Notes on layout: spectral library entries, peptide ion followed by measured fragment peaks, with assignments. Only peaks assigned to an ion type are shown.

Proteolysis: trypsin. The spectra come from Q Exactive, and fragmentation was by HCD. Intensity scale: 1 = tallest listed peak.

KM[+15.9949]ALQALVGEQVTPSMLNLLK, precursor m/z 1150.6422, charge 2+
    260.197[0.07] "y2+"
    443.230[0.08] "b4-NH3+"
    460.264[0.09] "b4+"
    487.325[0.11] "y4+"
    571.288[0.09] "b5-NH3+"
    588.319[0.10] "b5+"
    656.346[0.06] "int. PSMLNL"
    659.357[0.12] "b6+"
    708.445[0.11] "b7-CH4SO+"
    772.443[0.20] "b7+"
    807.512[0.19] "b8-CH4SO+"
    871.510[0.36] "b8+"
    915.536[0.39] "y8+"
    964.496[0.07] "b18++"
    1016.585[0.23] "y9+"
    1021.048[0.09] "b19++"
    1057.572[0.08] "b10+"
    1115.660[0.09] "y10+"
    1118.643[1.00] "p-CH4SO++"
    1142.131[0.20] "p-NH3++"
    1243.715[0.12] "y11+"
    1284.699[0.13] "b12+"
    1321.750[0.07] "b13-CH4SO+"
    1372.753[0.08] "y12+"
    1385.751[0.19] "b13+"
    1429.773[0.58] "y13+"
    1528.845[0.25] "y14+"
    1641.942[0.14] "y15+"
    1712.965[0.14] "y16+"
    1841.021[0.09] "y17+"
ID confidence: very strong

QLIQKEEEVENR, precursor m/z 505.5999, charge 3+
    175.119[0.58] "y1+"
    214.155[0.20] "a2+"
    242.150[0.18] "b2+"
    289.162[0.26] "y2+"
    418.206[0.40] "y3+"
    499.596[1.00] "p-H2O+++"
    516.752[0.23] "y8++"
    517.272[0.34] "y4+"
    571.776[0.25] "y9-H2O++"
    572.270[0.61] "y9-NH3++"
    580.786[0.13] "y9++"
    637.327[0.24] "y10++"
    646.315[0.23] "y5+"
    775.354[0.22] "y6+"
    904.400[0.20] "y7+"
ID confidence: very strong

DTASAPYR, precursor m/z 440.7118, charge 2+
    70.066[0.27] "imm P"
    74.061[0.17] "imm T"
    88.040[0.75] "a1+"
    112.087[0.07] "imm R-NH3"
    136.076[0.16] "imm Y"
    141.066[0.33] "int. AS-H2O"
    158.093[1.00] "y1-NH3+"
    159.076[0.14] "int. AS"
    175.119[0.41] "y1+"
    189.087[0.69] "a2+"
    199.071[0.58] "b2-H2O+"
    217.082[0.37] "b2+"
    270.109[0.26] "b3-H2O+"
    418.207[0.10] "y3-NH3+"
    431.704[0.14] "p-H2O++"
    435.237[0.36] "y3+"
    506.272[0.27] "y4+"
    593.305[0.75] "y5+"
    664.341[0.62] "y6+"
ID confidence: very strong

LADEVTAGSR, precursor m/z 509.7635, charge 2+
    72.082[0.22] "imm V"
    74.061[0.17] "imm T"
    84.045[0.07] "imm E-H2O"
    86.097[1.00] "imm L/I"
    102.056[0.05] "imm E"
    145.097[0.54] "int. TA-CO"
    157.134[0.56] "a2+"
    173.092[0.34] "int. TA"
    173.128[0.03] "int. VT-CO"
    175.119[0.12] "y1+"
    185.129[0.44] "b2+"
    187.072[0.08] "int. AD"
    201.124[0.04] "int. VT"
    217.082[0.06] "int. DE-CO"
    245.077[0.23] "int. DE"
    300.156[0.19] "b3+"
    316.114[0.15] "int. ADE"
    319.173[0.12] "y3+"
    344.146[0.06] "int. DEV"
    390.210[0.15] "y4+"
    401.203[0.05] "a4+"
    415.185[0.05] "int. ADEV"
    429.199[0.12] "b4+"
    491.258[0.64] "y5+"
    590.326[0.34] "y6+"
    719.369[0.20] "y7+"
    816.388[0.04] "y8-H2O+"
    834.396[0.69] "y8+"
    905.433[0.22] "y9+"
ID confidence: very strong

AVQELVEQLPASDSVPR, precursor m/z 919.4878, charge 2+
    143.118[0.03] "a2+"
    171.113[0.04] "b2+"
    175.119[0.02] "y1+"
    228.134[0.02] "int. VQ"
    258.109[0.11] "int. QE"
    272.172[0.20] "y2+"
    299.172[0.10] "b3+"
    342.202[0.02] "int. ELV"
    357.177[0.03] "int. VQE"
    371.193[0.09] "int. QEL"
    371.239[0.02] "y3+"
    400.218[0.02] "a4+"
    428.214[0.22] "b4+"
    458.272[0.08] "y4+"
    470.261[0.06] "int. VQEL"
    513.305[0.07] "a5+"
    523.288[0.03] "b5-H2O+"
    524.272[0.04] "b5-NH3+"
    541.298[0.24] "b5+"
    573.301[0.03] "y5+"
    612.372[0.02] "a6+"
    622.354[0.02] "b6-H2O+"
    623.345[0.02] "b6-NH3+"
    640.367[0.16] "b6+"
    660.331[0.04] "y6+"
    731.367[0.02] "y7+"
    769.410[0.08] "b7+"
    825.927[0.01] "y15-NH3++"
    828.421[1.00] "y8+"
    897.468[0.09] "b8+"
    941.505[0.27] "y9+"
    992.543[0.01] "b9-H2O+"
    993.532[0.02] "b9-NH3+"
    1010.552[0.13] "b9+"
    1052.538[0.04] "y10-NH3+"
    1069.563[0.17] "y10+"
    1180.601[0.03] "y11-H2O+"
    1181.582[0.03] "y11-NH3+"
    1198.606[0.40] "y11+"
    1280.657[0.01] "y12-NH3+"
    1297.675[0.26] "y12+"
    1410.762[0.07] "y13+"
    1539.803[0.05] "y14+"
ID confidence: very strong

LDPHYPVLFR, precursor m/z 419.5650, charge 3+
    88.040[0.03] "imm D"
    110.072[0.16] "imm H"
    120.081[0.31] "imm F"
    136.076[0.23] "imm Y"
    158.093[0.03] "y1-NH3+"
    169.134[0.05] "int. PV-CO"
    175.119[0.18] "y1+"
    197.128[0.04] "int. PV"
    201.123[0.37] "a2+"
    207.126[0.10] "int. PH-CO"
    229.118[0.24] "b2+"
    235.119[1.00] "int. PH"
    273.134[0.08] "int. HY-CO"
    301.130[0.17] "int. HY"
    316.200[0.09] "y5++"
    322.188[0.10] "y2+"
    350.147[0.06] "int. DPH"
    398.180[0.15] "int. PHY"
    435.275[0.28] "y3+"
    463.230[0.07] "b4+"
    466.262[0.37] "y7++"
    514.788[0.43] "y8++"
    534.344[0.08] "y4+"
    572.303[0.03] "y9++"
    594.302[0.03] "int. PHYPV"
    626.293[0.05] "b5+"
    631.393[0.84] "y5+"
    794.456[0.58] "y6+"
    931.516[0.05] "y7+"
ID confidence: very strong